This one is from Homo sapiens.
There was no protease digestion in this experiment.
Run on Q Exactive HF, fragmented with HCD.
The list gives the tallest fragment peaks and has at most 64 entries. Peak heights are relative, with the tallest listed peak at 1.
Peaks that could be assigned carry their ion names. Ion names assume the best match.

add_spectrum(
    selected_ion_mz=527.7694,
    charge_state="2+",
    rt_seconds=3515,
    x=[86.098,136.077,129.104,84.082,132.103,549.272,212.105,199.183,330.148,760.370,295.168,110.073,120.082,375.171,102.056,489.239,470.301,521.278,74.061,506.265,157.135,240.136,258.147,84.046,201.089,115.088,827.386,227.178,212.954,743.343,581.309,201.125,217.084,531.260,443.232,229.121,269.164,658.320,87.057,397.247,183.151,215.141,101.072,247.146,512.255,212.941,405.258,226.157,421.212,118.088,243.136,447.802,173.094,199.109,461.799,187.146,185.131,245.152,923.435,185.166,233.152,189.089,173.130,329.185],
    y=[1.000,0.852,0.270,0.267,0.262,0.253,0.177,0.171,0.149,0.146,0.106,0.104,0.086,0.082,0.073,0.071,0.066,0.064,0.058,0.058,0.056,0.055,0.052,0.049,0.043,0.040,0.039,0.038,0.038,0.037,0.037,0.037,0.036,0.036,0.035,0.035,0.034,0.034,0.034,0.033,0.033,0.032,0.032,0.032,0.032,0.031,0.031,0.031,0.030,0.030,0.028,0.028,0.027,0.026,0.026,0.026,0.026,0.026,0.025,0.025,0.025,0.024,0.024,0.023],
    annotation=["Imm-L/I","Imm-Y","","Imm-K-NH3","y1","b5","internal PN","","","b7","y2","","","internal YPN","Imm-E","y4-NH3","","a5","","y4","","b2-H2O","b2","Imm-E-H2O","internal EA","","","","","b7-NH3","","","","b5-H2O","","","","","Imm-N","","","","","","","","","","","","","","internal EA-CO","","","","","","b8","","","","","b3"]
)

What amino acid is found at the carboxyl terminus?
Leucine or isoleucine, i.e. L/I.

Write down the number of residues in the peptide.
Its length is 9 residues.

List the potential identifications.
#1 KEAGYPNYL, almost certain, 99%

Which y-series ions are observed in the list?
y1, y2 and y4.